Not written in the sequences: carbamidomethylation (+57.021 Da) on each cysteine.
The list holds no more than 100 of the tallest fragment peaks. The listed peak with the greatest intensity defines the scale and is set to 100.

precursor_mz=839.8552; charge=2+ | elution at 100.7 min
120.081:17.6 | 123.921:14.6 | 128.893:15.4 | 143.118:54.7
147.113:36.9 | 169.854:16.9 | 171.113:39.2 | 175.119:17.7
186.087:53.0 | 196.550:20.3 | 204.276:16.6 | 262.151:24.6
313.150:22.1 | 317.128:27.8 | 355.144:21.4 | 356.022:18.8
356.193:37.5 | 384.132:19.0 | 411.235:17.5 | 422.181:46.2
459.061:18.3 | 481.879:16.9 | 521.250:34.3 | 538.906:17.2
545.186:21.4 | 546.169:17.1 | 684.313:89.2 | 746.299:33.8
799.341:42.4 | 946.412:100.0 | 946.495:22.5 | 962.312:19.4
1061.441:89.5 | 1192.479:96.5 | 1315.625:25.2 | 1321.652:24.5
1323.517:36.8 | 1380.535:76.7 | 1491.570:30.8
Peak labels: imm(F) = 120.081; a2 = 143.118; b2 = 171.113; y1 = 175.119; internal-QG = 186.087; y2 = 262.151; internal-QGM = 317.128; b4 = 356.193; y3 = 422.181; y4 = 521.250; y5 = 684.313; y6 = 799.341; y7 = 946.412; y8 = 1061.441; y9 = 1192.479; y10 = 1323.517; y11 = 1380.535; y12-NH3 = 1491.570
Candidate peptides:
* AVQGMMDFDYVCSR - confident
Error: +0.5 ppm
Matched intensity: 68%
From protein: ATP-citrate synthase (ACLY, A0A671XM43)
Residues: 510-523
Taxon: Sparus aurata
Neutral mass: 1677.696 Da
Order not shown by the fragments: A1-V2

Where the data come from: The specimen is from Sparus aurata. Conditions of this sample: material: liver; trial: hypoxia; time: 48 h. The protein sample was treated with trypsin for digestion. MS used: Q Exactive.